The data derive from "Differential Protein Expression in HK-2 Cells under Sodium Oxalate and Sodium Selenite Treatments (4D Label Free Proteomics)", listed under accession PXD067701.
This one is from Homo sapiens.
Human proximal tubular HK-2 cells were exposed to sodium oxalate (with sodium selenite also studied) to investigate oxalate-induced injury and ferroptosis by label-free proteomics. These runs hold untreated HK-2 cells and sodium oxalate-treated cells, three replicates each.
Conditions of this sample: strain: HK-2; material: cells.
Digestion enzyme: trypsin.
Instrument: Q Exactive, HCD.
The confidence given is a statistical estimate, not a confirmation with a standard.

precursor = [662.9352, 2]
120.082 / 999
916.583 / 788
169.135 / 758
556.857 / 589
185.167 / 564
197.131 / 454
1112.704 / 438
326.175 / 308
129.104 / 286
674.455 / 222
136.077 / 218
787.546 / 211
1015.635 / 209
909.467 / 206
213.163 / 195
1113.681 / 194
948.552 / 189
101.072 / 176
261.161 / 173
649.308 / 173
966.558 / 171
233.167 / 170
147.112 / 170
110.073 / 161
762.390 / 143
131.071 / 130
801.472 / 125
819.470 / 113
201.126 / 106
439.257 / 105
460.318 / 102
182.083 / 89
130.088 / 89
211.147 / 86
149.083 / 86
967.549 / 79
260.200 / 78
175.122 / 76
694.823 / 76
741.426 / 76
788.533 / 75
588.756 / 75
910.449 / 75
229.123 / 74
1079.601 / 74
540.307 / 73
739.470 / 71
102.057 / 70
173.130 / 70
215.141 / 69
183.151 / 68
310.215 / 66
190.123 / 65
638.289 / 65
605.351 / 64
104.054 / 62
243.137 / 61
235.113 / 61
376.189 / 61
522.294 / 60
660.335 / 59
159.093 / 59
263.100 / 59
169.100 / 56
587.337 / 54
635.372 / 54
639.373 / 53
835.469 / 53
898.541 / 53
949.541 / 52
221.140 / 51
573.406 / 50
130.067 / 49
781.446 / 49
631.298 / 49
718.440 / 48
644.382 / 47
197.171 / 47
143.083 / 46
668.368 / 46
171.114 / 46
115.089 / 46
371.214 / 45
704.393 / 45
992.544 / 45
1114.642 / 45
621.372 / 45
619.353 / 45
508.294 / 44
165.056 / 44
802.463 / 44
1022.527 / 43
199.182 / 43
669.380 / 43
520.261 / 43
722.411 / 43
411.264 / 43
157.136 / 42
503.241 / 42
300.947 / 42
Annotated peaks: 916.583: y8, 556.857: y10^2, 185.167: a2, 1112.704: y10, 326.175: PVE internal, 129.104: y1-18, 674.455: y6, 787.546: y7, 213.163: b2, 147.112: y1, 439.257: PVEI internal, 460.318: y4, 130.088: y1-17, 260.200: y2, 540.307: PVEIT internal, 102.057: Imm-E, 310.215: b3, 573.406: y5
Plausible peptides:
* IVPVEITISLLK	0.99
Calculated monoisotopic mass: 1323.8377 Da | Intensity explained: 34% | Backbone bonds with an ion: 9 of 11 | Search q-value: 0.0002 | Species: Homo sapiens | Stretches of unproven order: I1-V2, S9-L10